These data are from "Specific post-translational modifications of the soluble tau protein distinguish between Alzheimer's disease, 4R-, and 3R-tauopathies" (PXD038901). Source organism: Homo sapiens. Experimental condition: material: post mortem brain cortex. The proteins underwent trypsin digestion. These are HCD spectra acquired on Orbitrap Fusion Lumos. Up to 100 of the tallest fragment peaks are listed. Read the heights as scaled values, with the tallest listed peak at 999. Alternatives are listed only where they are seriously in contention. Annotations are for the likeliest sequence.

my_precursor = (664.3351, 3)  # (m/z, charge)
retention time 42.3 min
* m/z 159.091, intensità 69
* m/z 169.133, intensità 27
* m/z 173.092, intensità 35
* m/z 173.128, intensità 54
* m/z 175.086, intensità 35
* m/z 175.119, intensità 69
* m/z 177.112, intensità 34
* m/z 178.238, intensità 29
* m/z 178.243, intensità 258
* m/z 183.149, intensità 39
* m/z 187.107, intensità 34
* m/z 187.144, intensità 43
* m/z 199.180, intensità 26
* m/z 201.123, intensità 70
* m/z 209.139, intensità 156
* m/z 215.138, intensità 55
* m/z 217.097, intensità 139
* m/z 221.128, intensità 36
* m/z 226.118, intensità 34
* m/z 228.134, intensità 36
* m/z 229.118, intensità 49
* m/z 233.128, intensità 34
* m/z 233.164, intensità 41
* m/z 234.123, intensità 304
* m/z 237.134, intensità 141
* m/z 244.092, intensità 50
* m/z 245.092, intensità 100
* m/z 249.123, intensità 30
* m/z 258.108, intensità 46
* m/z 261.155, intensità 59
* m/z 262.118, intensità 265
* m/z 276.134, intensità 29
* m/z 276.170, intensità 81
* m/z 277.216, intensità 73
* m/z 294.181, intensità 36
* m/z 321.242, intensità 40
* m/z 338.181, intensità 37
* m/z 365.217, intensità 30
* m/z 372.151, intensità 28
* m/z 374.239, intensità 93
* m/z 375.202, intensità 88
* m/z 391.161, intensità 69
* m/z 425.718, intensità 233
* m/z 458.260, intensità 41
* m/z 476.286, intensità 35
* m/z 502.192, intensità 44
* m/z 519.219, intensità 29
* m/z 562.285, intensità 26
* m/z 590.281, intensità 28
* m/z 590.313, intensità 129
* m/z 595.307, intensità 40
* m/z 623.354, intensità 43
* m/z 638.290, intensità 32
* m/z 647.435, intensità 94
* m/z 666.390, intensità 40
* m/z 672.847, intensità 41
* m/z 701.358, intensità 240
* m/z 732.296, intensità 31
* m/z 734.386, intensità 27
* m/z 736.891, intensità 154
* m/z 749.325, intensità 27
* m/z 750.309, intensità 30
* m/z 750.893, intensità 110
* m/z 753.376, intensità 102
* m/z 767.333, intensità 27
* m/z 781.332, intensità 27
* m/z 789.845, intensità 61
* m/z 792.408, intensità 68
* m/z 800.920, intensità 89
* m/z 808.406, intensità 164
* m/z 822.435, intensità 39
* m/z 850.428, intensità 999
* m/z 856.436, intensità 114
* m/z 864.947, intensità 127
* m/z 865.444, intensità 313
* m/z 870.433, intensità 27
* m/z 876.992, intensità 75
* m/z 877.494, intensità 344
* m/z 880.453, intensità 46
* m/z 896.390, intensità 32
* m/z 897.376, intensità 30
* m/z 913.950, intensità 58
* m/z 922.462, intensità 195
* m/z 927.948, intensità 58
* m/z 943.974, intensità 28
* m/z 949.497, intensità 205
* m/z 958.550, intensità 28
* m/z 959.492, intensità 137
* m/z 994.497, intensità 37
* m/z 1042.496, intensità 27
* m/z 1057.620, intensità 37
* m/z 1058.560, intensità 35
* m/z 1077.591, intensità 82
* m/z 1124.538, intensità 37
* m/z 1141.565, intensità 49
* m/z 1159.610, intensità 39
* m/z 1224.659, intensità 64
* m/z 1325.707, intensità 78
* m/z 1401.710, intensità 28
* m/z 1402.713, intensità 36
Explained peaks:
  850.428 y8
  865.444 y15(2+)
  234.123 a2
  262.118 b2
  425.718 y8(2+)
  949.497 y9
  922.462 y16(2+)
  736.891 y13(2+)
  590.313 y6
  856.436 y15-18(2+)
  753.376 y7
  245.092 b2-17
  374.239 y4
  800.920 y14(2+)
  1077.591 y10
  276.170 internal FK
  1325.707 y12
  391.161 b3
  792.408 y14-17(2+)
  1224.659 y11
  261.155 y3
  244.092 internal NE
  1141.565 b9
  258.108 internal EQ
  502.192 b4-17
  1124.538 b9-17
  228.134 internal LGG
  221.128 internal FT-28
  476.286 internal TFKV
  187.107 y2-17
  896.390 b7-18
  897.376 b7-17
  249.123 internal FT
  750.309 b6-17
  519.219 b4
  276.134 internal QF
  590.281 internal PYSEL
  372.151 internal NEQ
  749.325 b6-18
  767.333 b6
  1042.496 b8
  562.285 b9-18(2+)
Call: FNEQFTFKVPYSELGGK
P(correct): 99%
Molecular formula: C94H135N21O27; Theoretical neutral mass: 1989.9836 Da; Backbone bonds with an ion: 13 of 16; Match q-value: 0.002; Taxon: Homo sapiens